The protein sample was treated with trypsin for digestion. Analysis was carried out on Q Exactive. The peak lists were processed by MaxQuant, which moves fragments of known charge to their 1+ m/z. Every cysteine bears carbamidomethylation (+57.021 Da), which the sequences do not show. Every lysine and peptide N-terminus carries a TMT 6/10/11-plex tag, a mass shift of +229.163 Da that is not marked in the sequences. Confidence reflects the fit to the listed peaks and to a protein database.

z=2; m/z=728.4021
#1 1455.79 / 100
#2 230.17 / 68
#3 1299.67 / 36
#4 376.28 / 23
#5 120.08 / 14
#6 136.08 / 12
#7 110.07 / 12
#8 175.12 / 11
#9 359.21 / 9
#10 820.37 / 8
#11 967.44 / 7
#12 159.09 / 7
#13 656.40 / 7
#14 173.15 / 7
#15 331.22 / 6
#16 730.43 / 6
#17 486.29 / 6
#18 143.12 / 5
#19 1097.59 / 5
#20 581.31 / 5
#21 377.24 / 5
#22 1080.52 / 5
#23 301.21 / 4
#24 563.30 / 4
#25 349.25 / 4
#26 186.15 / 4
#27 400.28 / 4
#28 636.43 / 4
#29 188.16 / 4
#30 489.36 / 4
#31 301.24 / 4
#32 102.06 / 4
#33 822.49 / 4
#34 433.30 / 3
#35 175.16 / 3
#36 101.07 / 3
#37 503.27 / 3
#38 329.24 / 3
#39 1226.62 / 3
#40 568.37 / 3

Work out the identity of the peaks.
102.06 = immonium E; 120.08 = immonium F; 230.17 = cleaved tag; 331.22 = a1; 359.21 = b1; 376.28 = y1; 489.36 = y2; 503.27 = b3; 636.43 = y3; 820.37 = b6; 822.49 = y5; 967.44 = b7; 1080.52 = b8; 1097.59 = y8; 1455.79 = p

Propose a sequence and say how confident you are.
ESGMGEFLK (prob. 0.99)

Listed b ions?
b1, b3, b6, b7 and b8.

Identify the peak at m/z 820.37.
The peak at m/z 820.37 is the ion b6, which here means the first 6 residues (ESGMGE), charge 1+.